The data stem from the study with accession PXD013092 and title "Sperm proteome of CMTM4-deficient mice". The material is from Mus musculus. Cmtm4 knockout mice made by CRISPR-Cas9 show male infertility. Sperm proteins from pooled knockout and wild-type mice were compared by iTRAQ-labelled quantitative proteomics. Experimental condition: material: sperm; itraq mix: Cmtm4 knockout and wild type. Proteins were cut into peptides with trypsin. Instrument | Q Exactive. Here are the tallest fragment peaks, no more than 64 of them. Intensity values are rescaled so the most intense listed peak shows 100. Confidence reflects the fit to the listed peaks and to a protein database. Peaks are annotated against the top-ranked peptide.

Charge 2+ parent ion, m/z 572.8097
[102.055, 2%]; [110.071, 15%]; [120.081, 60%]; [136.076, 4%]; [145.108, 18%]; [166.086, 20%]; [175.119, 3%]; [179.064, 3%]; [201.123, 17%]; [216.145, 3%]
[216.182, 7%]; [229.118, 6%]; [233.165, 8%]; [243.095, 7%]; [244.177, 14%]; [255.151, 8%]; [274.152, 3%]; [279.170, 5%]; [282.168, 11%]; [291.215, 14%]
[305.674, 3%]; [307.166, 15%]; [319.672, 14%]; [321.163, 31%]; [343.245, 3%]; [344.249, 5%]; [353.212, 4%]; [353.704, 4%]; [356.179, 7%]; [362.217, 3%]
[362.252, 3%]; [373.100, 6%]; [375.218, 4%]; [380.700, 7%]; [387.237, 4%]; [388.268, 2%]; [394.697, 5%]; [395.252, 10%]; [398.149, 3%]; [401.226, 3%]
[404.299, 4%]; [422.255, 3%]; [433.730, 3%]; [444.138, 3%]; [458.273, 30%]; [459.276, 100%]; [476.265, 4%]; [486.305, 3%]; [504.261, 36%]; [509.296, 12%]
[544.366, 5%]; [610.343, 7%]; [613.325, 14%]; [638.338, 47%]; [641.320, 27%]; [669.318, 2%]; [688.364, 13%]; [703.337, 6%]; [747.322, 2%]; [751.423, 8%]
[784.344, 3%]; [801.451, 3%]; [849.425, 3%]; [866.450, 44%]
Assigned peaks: 166.086 [y1 +F], 279.170 [y2 +L], 282.168 [b1 +(+144.10)-H], 395.252 [b2 +L], 509.296 [b3 +N], 638.338 [b4 +E], 319.672 [b4^2], 751.423 [b5 +I], 866.450 [b6 +D], 433.730 [b6^2], 849.425 [b6-NH3], 610.343 [a4], 102.055 [immonium E], 110.071 [immonium H], 120.081 [immonium F], 145.108 [tag ion]
Best candidate: (+144.10)-HLNEIDLF - very high
Elemental formula: C50[13C]3H81N12[15N]O15; Calculated mass: 1143.6046 Da; Explained intensity: 37%; Bond coverage: 7 of 7; Protein: Prostaglandin E synthase 3 (Ptges3, Q9R0Q7); Measured neutral mass: 1143.605 Da; Order not fixed by the main ion series: none